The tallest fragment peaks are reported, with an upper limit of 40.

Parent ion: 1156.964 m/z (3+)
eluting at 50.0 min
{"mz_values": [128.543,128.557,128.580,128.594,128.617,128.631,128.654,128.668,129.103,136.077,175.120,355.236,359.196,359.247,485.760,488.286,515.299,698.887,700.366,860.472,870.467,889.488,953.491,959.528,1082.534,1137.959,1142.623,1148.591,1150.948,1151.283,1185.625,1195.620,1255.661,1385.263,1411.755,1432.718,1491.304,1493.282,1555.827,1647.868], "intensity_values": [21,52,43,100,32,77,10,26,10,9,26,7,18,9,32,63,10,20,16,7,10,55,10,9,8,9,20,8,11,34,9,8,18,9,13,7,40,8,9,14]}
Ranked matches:
1. LVAALYGDRPELLYVQAAEALLEGGRPDEALR, good
Molecular formula: C155H250N42O48
Theoretical neutral mass: 3467.8413 Da
Explained intensity: 42%
From protein: Tetratricopeptide repeat protein (DVU_0399, Q72F16)
Observed mass: 3467.870 Da
Fragment annotation:
136.077  Imm-Y
175.120  y1
355.236  b4
359.247  y3
485.760  y9 2+
488.286  y4
698.887  y13 2+
700.366  y6
953.491  y9-NH3
959.528  b9
1082.534  y10-NH3
1142.623  y21 2+
1150.948  precursor-H2O 3+
1151.283  precursor-NH3 3+
1185.625  b11
1195.620  y11-NH3
1255.661  y23 2+
1385.263  b26 2+
1491.304  b28 2+
1555.827  b29 2+
1647.868  b31 2+

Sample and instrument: Species listed for the study: Nitratidesulfovibrio vulgaris str. Hildenborough and Methanococcus maripaludis S2. Recorded for this sample: material: whole cells; medium: CCMA medium, anaerobic, 37 °C; time: stationary phase. Protein cleavage by trypsin. The peptide ions were fragmented by HCD; the mass spectrometer was Orbitrap Exploris 480.